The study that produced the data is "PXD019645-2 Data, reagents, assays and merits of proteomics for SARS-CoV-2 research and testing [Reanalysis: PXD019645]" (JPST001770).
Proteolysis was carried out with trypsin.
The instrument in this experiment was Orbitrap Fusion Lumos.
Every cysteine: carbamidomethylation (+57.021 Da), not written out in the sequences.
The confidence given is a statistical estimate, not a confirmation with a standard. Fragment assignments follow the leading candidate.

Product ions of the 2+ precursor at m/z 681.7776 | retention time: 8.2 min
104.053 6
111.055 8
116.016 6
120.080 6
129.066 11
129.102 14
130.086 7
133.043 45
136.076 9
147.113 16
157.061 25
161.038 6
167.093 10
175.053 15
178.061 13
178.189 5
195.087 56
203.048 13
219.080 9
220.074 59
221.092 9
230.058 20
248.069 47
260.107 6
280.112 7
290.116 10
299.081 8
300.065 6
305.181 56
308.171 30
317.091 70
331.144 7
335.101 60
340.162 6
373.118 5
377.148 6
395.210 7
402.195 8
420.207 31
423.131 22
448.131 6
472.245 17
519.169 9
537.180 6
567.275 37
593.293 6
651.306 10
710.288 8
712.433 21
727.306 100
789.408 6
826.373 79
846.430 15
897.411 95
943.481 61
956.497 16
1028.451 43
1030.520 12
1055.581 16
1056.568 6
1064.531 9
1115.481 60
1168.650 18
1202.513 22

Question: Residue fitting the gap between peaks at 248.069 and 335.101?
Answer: With a residue mass of 87.032, serine (S) matches the gap of 87.032.

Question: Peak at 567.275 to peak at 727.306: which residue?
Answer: The gap is 160.031, which matches cysteine (C) with carbamidomethylation, residue mass 160.031.

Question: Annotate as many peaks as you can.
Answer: 147.113: y1 | 305.181: y3 | 420.207: y4 | 567.275: y5 | 727.306: y6 | 826.373: y7 | 897.411: y8 | 1028.451: y9 | 1115.481: y10 | 1202.513: y11 | 248.069: b2 | 335.101: b3 | 537.180: b5 | 129.102: y1-H2O | 130.086: y1-NH3 | 402.195: y4-H2O | 230.058: b2-H2O | 317.091: b3-H2O | 448.131: b4-H2O | 519.169: b5-H2O | 133.043: a1 | 220.074: a2 | 219.080: internal SM | 260.107: internal VC | 290.116: internal SMA | 331.144: internal AVC | 377.148: internal SSMA | 423.131: internal CFD | 104.053: imm M | 120.080: imm F

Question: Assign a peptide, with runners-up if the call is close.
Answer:
1) CSSMAVCFDGTK (99%)

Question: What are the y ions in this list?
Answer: y1, y3, y4, y5, y6, y7, y8, y9, y10 and y11.

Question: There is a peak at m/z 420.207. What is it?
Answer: The ion observed at m/z 420.207 is y4. It represents the last 4 residues (DGTK), charge 1+.